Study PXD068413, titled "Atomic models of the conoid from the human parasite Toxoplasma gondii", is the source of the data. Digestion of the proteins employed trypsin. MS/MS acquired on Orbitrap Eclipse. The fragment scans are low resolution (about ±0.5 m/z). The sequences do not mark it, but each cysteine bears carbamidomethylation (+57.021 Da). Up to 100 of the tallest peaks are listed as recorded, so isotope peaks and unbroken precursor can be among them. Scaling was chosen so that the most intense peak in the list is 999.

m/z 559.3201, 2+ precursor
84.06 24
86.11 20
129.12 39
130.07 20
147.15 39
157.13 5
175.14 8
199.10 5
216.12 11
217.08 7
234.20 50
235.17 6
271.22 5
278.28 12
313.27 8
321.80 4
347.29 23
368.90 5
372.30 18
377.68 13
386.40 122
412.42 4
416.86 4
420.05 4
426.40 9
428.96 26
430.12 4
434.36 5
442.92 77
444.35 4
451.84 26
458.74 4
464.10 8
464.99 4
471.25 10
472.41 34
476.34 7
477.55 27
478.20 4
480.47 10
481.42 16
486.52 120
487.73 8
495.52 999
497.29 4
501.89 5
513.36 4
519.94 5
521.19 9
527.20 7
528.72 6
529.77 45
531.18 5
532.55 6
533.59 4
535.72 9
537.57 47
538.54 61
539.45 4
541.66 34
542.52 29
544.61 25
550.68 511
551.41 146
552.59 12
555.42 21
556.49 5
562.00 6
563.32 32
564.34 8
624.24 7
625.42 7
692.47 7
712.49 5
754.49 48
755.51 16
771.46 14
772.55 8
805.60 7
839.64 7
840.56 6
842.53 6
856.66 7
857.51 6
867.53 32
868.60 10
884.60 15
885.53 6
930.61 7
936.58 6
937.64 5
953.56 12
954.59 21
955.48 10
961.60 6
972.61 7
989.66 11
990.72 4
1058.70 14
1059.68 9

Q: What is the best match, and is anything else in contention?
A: RRIESELSK - 0.99

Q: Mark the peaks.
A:
  86.11 Imm-L/I
  147.15 y1
  234.20 y2
  347.29 y3
  386.40 b6^2
  442.92 b7^2
  472.41 y8-H2O^2
  486.52 b8^2
  550.68 prec-H2O^2
  555.42 b4
  556.49 b4 isotope
  563.32 y5
  564.34 y5 isotope
  754.49 b6-NH3
  755.51 b6-NH3 isotope
  867.53 b7-NH3
  868.60 b7-NH3 isotope
  954.59 b8-NH3
  955.48 b8-NH3 isotope

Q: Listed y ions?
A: y1, y2, y3 and y5.

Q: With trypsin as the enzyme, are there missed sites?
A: 2 (after R1 and R2).